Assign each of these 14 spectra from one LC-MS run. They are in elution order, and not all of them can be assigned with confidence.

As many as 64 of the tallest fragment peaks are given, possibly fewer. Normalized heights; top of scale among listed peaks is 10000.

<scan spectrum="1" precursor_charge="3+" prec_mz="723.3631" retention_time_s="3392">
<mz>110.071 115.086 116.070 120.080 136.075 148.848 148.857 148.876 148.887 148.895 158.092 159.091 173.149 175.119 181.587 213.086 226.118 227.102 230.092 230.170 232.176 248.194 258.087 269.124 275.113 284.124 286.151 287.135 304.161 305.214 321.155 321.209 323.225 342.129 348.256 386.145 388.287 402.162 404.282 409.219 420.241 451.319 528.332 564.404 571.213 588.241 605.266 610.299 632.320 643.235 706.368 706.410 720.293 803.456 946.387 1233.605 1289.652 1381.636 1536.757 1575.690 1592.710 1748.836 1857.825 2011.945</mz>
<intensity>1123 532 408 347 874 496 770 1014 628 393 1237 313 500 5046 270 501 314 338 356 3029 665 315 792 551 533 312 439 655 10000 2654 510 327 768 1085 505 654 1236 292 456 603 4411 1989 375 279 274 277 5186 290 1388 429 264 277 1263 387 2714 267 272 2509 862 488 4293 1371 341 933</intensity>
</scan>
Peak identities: none made
What it could be: unknown

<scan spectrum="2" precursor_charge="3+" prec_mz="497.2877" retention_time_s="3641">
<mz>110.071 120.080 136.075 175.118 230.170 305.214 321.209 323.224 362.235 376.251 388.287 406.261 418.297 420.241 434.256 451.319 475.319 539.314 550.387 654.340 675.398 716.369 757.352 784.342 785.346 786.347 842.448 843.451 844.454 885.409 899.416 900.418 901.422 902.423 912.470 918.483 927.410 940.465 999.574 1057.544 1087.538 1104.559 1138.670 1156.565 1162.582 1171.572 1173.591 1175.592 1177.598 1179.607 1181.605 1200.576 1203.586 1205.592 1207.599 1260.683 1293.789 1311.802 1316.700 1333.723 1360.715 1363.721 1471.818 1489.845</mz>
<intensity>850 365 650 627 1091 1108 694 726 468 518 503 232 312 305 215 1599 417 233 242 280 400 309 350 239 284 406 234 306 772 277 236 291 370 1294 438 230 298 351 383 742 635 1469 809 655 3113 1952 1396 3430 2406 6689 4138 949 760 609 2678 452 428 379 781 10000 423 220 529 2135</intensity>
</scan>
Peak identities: 451.319 is y1 | 550.387 is y2 | 999.574 is y6 | 362.235 is b1 | 675.398 is b4 | 940.465 is b6 | 912.470 is a6 | 1489.845 is precursor | 305.214 is cleaved tag
What it could be:
  [TMTpro]-GELANEVK[TMTpro], carrying a sodium ion in place of a proton (+21.982 Da) at an undetermined site - 40%
  something else - 60%

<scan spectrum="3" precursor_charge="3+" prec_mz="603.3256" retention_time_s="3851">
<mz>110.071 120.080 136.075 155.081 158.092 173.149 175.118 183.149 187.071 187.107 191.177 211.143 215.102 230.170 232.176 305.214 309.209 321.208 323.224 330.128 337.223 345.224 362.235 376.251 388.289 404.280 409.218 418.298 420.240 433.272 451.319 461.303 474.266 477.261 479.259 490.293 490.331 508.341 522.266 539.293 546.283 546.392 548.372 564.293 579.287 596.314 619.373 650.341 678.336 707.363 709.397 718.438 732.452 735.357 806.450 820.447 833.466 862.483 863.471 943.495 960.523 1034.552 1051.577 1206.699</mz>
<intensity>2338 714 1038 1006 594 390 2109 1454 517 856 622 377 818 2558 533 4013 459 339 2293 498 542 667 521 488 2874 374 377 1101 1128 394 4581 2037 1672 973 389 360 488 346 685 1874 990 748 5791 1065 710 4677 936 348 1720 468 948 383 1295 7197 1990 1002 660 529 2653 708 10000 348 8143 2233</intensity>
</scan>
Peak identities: 175.118 is y1 | 539.293 is y5 | 596.314 is y6 | 709.397 is y7 | 806.450 is y8 | 863.471 is y9 | 960.523 is y10 | 420.240 is b1 | 477.261 is b2 | 564.293 is b3 | 678.336 is b4 | 735.357 is b5 | 158.092 is y1-NH3 | 522.266 is y5-NH3 | 579.287 is y6-NH3 | 943.495 is y10-NH3 | 546.283 is b3-H2O | 650.341 is a4 | 707.363 is a5 | 305.214 is cleaved tag
What it could be:
  [TMTpro]-DGSNGIPGPIGPP[Oxidation]GPR - 40%
  [TMTpro]-DGSNGIPGPIGP[Oxidation]PGPR - 30%
  something else - 30%

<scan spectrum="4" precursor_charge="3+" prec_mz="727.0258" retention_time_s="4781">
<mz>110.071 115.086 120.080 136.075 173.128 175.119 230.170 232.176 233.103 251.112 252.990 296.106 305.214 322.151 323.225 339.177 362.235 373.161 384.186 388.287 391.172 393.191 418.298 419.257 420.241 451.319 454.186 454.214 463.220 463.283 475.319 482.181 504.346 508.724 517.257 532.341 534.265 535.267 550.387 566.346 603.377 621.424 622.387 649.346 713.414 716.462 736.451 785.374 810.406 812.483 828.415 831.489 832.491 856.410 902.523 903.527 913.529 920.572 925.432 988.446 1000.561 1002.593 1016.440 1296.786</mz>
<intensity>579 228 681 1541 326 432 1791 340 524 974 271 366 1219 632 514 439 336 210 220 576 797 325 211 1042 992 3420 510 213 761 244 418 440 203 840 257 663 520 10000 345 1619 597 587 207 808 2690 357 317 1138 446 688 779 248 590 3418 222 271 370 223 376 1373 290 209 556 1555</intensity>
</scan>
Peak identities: 451.319 is y1 | 566.346 is y2 | 713.414 is y3 | 812.483 is y4 | 913.529 is y5 | 1000.561 is y6 | 420.241 is b1 | 535.267 is b2 | 785.374 is b4 | 393.191 is b4(2+) | 856.410 is b5 | 1016.440 is b6 | 508.724 is b6(2+) | 517.257 is b2-H2O | 384.186 is b4-H2O(2+) | 828.415 is a5 | 988.446 is a6 | 251.112 is internal P[Oxidation]H | 322.151 is internal P[Oxidation]HA | 463.220 is internal TVFD | 482.181 is internal P[Oxidation]HAC[Carbamidomethyl] | 110.071 is Imm-H | 120.080 is Imm-F | 136.075 is Imm-Y | 305.214 is cleaved tag
What it could be:
  [TMTpro]-DDP[Oxidation]HAC[Carbamidomethyl]YSTVFDK[TMTpro] - 40%
  [TMTpro]-DDPH[Oxidation]AC[Carbamidomethyl]YSTVFDK[TMTpro] - 35%
  something else - 25%

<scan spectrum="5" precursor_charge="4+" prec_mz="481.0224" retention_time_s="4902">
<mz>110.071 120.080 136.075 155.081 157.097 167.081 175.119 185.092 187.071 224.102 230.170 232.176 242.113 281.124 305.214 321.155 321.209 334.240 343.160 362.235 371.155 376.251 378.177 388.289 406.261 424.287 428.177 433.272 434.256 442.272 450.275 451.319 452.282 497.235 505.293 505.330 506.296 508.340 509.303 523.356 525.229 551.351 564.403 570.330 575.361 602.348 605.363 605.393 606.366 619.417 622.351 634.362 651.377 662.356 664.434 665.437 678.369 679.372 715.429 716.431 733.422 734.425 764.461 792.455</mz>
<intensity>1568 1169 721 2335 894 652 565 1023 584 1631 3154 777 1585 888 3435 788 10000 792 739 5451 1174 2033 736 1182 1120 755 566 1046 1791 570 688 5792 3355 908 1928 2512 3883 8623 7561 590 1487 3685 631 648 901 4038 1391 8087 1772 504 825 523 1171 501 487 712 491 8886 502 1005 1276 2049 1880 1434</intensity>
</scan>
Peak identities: 451.319 is y1 | 508.340 is y2 | 605.393 is y3 | 362.235 is b1 | 509.303 is b2 | 622.351 is b3 | 679.372 is b4 | 792.455 is b5 | 716.431 is y4-H2O | 334.240 is a1 | 651.377 is a4 | 764.461 is a5 | 224.102 is internal GPS-H2O | 242.113 is internal GPS | 371.155 is internal PSGE | 525.229 is internal PGPSGE | 120.080 is Imm-F | 305.214 is cleaved tag
What it could be:
  [TMTpro]-GFP[Oxidation]GLPGPSGEPGK[TMTpro] - 75%
  something else - 25%

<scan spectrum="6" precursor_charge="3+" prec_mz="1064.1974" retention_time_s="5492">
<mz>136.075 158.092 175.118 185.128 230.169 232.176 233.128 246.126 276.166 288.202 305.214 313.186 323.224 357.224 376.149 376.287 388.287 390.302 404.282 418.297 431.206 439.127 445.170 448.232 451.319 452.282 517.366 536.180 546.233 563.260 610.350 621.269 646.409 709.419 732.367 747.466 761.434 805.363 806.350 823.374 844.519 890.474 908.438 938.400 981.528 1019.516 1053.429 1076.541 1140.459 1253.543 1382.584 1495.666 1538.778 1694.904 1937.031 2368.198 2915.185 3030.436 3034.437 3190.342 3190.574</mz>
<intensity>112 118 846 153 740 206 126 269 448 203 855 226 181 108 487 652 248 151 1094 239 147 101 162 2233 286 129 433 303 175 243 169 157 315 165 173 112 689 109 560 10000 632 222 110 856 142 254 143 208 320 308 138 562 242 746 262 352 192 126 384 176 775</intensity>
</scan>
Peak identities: 175.118 is y1 | 288.202 is y2 | 448.232 is y3 | 563.260 is y4 | 823.374 is y6 | 938.400 is y7 | 1053.429 is y8 | 1140.459 is y9 | 1253.543 is y10 | 1382.584 is y11 | 1495.666 is y12 | 404.282 is b1 | 517.366 is b2 | 646.409 is b3 | 761.434 is b4 | 890.474 is b5 | 1019.516 is b6 | 1076.541 is b7 | 1694.904 is b10 | 1937.031 is b12 | 158.092 is y1-NH3 | 431.206 is y3-NH3 | 546.233 is y4-NH3 | 805.363 is y6-H2O | 806.350 is y6-NH3 | 376.287 is a1 | 376.149 is internal DPY | 439.127 is internal YDC[Carbamidomethyl] | 536.180 is internal PYDC[Carbamidomethyl] | 136.075 is Imm-Y | 305.214 is cleaved tag
What it could be:
  [TMTpro]-VLEDEEGAK[TMTpro]DIELSDDPYDC[Carbamidomethyl]IR selected as M+1 - 99%
Calculated mass: 3188.5680 Da
Share of listed intensity explained: 76%
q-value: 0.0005
Protein's organism: Mus musculus
Order taken from the database: A8-D10, P17-Y18

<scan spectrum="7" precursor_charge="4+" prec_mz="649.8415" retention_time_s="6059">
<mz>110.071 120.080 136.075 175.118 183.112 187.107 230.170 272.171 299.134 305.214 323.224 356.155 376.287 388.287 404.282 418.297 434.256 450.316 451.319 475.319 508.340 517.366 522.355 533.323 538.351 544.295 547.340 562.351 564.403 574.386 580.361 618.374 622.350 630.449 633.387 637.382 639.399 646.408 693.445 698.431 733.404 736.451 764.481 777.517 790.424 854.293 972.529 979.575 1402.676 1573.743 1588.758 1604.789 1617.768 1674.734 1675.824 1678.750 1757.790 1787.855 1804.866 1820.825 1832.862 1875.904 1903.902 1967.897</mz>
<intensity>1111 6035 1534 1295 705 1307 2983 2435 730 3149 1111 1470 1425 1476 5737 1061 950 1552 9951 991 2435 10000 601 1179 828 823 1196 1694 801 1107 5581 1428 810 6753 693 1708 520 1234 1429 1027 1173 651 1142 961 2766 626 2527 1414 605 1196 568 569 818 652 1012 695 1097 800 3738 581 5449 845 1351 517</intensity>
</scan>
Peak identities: none made
What it could be: not identified

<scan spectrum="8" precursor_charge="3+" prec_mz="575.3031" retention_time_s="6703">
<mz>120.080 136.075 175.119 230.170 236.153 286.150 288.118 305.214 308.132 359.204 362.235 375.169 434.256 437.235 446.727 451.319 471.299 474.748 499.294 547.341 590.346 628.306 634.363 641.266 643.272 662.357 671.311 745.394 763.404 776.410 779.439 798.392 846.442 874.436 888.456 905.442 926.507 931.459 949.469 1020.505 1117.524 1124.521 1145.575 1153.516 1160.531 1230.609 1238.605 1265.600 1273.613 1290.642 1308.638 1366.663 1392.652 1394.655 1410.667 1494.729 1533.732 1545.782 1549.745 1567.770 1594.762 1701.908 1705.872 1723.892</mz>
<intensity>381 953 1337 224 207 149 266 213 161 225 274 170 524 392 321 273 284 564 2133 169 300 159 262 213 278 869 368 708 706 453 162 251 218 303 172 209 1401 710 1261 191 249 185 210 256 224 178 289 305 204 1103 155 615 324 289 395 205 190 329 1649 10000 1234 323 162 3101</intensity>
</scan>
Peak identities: 175.119 is y1 | 779.439 is y6 | 926.507 is y7 | 1290.642 is y10 | 434.256 is b1 | 547.341 is b2 | 798.392 is b4 | 1145.575 is b7 | 1308.638 is b8 | 286.150 is y2-NH3 | 1160.531 is y9-NH3 | 1273.613 is y10-NH3 | 1723.892 is precursor | 120.080 is Imm-F | 136.075 is Imm-Y | 305.214 is cleaved tag
What it could be:
  [TMTpro]-ELNDFISYLQR with a sodium ion in place of a proton (+21.982 Da) (unlocalised) - 90%
Protein's organism: Mus musculus

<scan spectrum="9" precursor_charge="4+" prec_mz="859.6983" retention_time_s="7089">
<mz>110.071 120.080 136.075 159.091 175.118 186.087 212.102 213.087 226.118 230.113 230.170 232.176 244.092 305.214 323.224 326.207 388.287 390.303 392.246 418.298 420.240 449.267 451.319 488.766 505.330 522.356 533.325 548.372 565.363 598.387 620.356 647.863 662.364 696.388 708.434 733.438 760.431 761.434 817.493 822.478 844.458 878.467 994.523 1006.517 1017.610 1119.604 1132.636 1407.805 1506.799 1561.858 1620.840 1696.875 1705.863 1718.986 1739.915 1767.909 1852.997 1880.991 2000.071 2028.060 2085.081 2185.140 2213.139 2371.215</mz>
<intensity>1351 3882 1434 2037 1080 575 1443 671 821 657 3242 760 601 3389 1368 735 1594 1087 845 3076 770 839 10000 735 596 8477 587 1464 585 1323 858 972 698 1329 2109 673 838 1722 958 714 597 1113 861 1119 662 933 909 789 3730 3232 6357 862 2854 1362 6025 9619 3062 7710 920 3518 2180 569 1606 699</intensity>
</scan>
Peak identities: 451.319 is y1 | 522.356 is y2 | 708.434 is y3 | 822.478 is y4 | 994.523 is y6 | 392.246 is b1 | 449.267 is b2 | 878.467 is b6 | 647.863 is b9(2+) | 696.388 is b10(2+) | 1506.799 is b11 | 1620.840 is b12 | 1767.909 is b13 | 1880.991 is b14 | 2028.060 is b15 | 2085.081 is b16 | 2213.139 is b17 | 2371.215 is b19 | 505.330 is y2-NH3 | 1739.915 is a13 | 1852.997 is a14 | 2000.071 is a15 | 2185.140 is a17 | 186.087 is internal GQ | 212.102 is internal QT-H2O | 213.087 is internal PD | 230.113 is internal QT | 244.092 is internal AGN[Deamidated] | 120.080 is Imm-F | 159.091 is Imm-W | 305.214 is cleaved tag
What it could be:
  [TMTpro]-SGPFGQLFRPDNFIFGQTGAGN[Deamidated]NWAK[TMTpro] - 90%
  [TMTpro]-SGPFGQLFRPDNFIFGQTGAGNN[Deamidated]WAK[TMTpro] - 5%
Calculated mass: 3434.7657 Da
Precursor error: -0.5 ppm
Share of listed intensity explained: 68%
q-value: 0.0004
Protein's organism: Mus musculus
Order taken from the database: P3-Q6, L7-R9, T18-G19, G21-N22

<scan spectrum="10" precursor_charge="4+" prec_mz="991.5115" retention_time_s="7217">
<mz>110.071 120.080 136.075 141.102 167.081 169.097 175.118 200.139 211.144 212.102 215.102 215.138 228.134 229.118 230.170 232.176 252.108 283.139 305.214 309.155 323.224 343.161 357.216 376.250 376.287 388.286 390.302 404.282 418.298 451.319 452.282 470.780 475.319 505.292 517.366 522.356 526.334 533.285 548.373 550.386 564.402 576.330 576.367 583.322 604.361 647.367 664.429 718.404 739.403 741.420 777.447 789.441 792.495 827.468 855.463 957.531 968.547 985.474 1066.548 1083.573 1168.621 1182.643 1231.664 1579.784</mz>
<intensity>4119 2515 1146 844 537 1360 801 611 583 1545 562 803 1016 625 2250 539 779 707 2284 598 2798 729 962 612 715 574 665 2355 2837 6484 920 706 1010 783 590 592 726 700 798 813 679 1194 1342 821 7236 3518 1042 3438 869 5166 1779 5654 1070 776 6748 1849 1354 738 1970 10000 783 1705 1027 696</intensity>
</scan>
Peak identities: 451.319 is y1 | 550.386 is y2 | 664.429 is y3 | 1231.664 is y8 | 376.250 is b1 | 505.292 is b2 | 576.330 is b3 | 647.367 is b4 | 718.404 is b5 | 789.441 is b6 | 957.531 is b8 | 212.102 is internal GPG | 283.139 is internal PGQ | 343.161 is internal EAAA | 120.080 is Imm-F | 305.214 is cleaved tag
What it could be:
  [TMTpro]-AEAAAAPAPAAGPGQMSFTFASPTQVFFDSANVK[TMTpro] - 90%
Calculated mass: 3962.0170 Da
Precursor error: -0.0 ppm
Share of listed intensity explained: 31%
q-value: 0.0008
Protein's organism: Mus musculus
Order taken from the database: P7-A8, P9-V26, F27-A31

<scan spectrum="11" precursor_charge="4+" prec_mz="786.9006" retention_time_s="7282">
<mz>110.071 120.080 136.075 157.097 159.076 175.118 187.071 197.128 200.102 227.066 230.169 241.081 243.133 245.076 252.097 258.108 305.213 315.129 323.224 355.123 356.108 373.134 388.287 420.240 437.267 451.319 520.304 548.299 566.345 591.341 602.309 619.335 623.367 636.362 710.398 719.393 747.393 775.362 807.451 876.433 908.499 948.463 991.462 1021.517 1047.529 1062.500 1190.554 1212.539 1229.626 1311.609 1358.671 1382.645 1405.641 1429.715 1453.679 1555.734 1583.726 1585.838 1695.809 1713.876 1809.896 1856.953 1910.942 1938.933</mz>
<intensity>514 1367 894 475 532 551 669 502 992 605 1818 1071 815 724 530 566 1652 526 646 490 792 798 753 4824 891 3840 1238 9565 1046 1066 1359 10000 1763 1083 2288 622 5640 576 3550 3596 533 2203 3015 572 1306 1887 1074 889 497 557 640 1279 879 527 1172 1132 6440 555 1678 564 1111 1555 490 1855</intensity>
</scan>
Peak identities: 451.319 is y1 | 566.345 is y2 | 623.367 is y3 | 710.398 is y4 | 807.451 is y5 | 908.499 is y6 | 1229.626 is y9 | 1358.671 is y10 | 1713.876 is y13 | 420.240 is b1 | 548.299 is b2 | 619.335 is b3 | 747.393 is b4 | 876.433 is b5 | 991.462 is b6 | 1062.500 is b7 | 1190.554 is b8 | 602.309 is b3-NH3 | 520.304 is a2 | 591.341 is a3 | 159.076 is internal DA-CO | 187.071 is internal DA | 200.102 is internal QA | 227.066 is internal ED-H2O | 243.133 is internal EI | 245.076 is internal ED | 258.108 is internal QE | 315.129 is internal DAQ | 355.123 is internal QED-H2O | 373.134 is internal QED | 305.213 is cleaved tag
What it could be:
  [TMTpro]-DQAQEDAQVAAEILEIADTPSGDK[TMTpro], carrying a sodium ion in place of a proton (+21.982 Da) at an undetermined site - 90%
Protein's organism: Mus musculus

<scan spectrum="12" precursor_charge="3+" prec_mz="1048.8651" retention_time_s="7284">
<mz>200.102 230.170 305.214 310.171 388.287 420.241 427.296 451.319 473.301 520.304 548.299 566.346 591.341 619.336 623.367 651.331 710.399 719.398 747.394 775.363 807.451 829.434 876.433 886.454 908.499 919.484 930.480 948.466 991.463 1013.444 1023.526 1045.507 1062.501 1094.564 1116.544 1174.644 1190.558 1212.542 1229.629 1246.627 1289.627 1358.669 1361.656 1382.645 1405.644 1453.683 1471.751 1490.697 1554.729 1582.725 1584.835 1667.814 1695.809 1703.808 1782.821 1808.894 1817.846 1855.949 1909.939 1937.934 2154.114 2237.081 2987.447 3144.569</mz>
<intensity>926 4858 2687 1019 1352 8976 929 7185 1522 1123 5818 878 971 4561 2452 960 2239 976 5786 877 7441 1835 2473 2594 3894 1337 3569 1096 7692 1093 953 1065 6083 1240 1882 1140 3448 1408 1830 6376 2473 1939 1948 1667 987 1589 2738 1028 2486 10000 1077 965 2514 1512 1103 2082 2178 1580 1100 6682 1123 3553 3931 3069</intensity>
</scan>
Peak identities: none made
What it could be: unidentified

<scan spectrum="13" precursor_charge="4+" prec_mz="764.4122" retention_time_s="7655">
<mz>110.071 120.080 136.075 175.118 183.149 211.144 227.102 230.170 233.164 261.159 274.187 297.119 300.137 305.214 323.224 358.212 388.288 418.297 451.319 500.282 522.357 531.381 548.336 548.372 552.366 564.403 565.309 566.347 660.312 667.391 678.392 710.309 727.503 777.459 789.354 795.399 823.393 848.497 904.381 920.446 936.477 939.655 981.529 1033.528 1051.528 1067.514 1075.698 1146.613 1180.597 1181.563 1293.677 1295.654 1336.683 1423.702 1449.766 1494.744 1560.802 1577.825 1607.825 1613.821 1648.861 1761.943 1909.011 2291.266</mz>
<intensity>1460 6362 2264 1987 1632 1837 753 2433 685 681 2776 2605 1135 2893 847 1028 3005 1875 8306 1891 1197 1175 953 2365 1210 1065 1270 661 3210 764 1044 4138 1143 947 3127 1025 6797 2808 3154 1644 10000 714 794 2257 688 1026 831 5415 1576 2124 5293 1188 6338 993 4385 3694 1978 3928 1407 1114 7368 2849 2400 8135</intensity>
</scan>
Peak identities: 175.118 is y1 | 274.187 is y2 | 500.282 is y4 | 660.312 is y5 | 789.354 is y6 | 904.381 is y7 | 1336.683 is y8 | 1449.766 is y9 | 1577.825 is y10 | 1648.861 is y11 | 1761.943 is y12 | 1909.011 is y13 | 710.309 is b6 | 823.393 is b7 | 936.477 is b8 | 1033.528 is b9 | 1146.613 is b10 | 1293.677 is b11 | 1560.802 is y10-NH3 | 795.399 is a7 | 183.149 is internal LP-CO | 211.144 is internal LP | 227.102 is internal PE | 233.164 is internal LF-CO | 261.159 is internal LF | 358.212 is internal PLF | 548.336 is internal K[TMTpro]D | 110.071 is Imm-H | 120.080 is Imm-F | 305.214 is cleaved tag
What it could be:
  DNTIEHLLPLFLAQLK[TMTpro]DEC[Carbamidomethyl]PEVR - 98%
Calculated mass: 3053.6180 Da
Precursor error: +0.5 ppm
Share of listed intensity explained: 61%
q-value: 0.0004
Protein's organism: Mus musculus
Order taken from the database: D1-H6, P20-E21

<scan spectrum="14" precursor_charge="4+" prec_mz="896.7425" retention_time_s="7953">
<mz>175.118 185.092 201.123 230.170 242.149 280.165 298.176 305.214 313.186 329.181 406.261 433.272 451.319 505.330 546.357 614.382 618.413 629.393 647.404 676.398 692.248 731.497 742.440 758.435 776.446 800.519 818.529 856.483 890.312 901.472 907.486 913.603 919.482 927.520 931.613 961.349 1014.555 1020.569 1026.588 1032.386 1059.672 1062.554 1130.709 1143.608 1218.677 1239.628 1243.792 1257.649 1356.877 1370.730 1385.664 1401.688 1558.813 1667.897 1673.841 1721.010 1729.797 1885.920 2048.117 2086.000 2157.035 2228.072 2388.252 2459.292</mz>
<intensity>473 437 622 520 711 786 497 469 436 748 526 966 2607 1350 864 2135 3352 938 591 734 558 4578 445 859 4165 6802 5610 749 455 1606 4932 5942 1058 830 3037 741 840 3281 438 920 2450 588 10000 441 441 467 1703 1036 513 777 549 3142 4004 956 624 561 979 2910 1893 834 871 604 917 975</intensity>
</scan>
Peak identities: 451.319 is y1 | 614.382 is y2 | 742.440 is y3 | 856.483 is y4 | 927.520 is y5 | 1026.588 is y6 | 2086.000 is y16 | 2157.035 is y17 | 2228.072 is y18 | 406.261 is b1 | 505.330 is b2 | 618.413 is b3 | 731.497 is b4 | 818.529 is b5 | 931.613 is b6 | 1059.672 is b7 | 1130.709 is b8 | 1243.792 is b9 | 1356.877 is b10 | 1721.010 is b14 | 2048.117 is b17 | 2388.252 is b20 | 2459.292 is b21 | 800.519 is b5-H2O | 913.603 is b6-H2O | 201.123 is internal LS | 242.149 is internal LQ | 313.186 is internal LQA | 329.181 is internal SLQ | 305.214 is cleaved tag
What it could be:
  [TMTpro]-TVLLSLQALLAAAEPDDPQDAVVANQYK[TMTpro] + a sodium ion in place of a proton (+21.982 Da) (site open) - 90%
Protein's organism: Mus musculus

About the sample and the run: Sampled organism(s): Mus musculus. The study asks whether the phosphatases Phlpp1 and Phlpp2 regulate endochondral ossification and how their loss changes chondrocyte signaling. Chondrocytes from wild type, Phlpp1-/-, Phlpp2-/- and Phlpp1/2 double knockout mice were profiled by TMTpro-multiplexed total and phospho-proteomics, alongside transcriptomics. The sample: material: chondrocytes; extract: total protein (unenriched); fraction: 10. Proteins were digested with trypsin. The instrument in this experiment was Orbitrap Fusion Lumos.